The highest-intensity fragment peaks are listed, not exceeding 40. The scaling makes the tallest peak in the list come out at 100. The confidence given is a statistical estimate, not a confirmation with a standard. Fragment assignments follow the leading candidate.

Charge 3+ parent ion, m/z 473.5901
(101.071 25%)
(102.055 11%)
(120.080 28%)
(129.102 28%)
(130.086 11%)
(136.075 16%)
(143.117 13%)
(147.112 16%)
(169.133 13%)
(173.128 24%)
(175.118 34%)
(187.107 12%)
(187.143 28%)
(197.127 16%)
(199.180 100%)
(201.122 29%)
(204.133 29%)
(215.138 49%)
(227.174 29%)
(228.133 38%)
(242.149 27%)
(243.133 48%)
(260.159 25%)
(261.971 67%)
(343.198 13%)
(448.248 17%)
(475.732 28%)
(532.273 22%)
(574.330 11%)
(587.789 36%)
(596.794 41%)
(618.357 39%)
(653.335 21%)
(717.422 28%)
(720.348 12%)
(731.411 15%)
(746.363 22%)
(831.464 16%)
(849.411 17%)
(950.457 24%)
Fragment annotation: 199.180 [a2] | 596.794 [y10(2+)] | 587.789 [y10-H2O(2+)] | 204.133 [y2] | 227.174 [b2] | 129.102 [y1-H2O] | 475.732 [y8(2+)] | 950.457 [y8] | 532.273 [y9(2+)] | 653.335 [y11(2+)] | 849.411 [y7] | 147.112 [y1] | 187.107 [y2-NH3] | 102.055 [Imm-E] | 130.086 [y1-NH3]
Interpretation: LLELTC(cam)EKVEGK
Estimated probability: 99%
PTMs: carbamidomethylation on C6
Elemental formula: C61H107N15O21S
Theoretical neutral mass: 1417.7487 Da
Mass error: -0.1 ppm
Bond coverage: 7 of 11
Observed mass: 1417.748 Da
Order taken from the database: C6-E10

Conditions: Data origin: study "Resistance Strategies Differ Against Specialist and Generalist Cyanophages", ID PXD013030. Sample conditions: organism: Synechococcus; treatment: cyanophage infection. The protease used was trypsin. Fragment spectra were generated by HCD and measured on Q Exactive.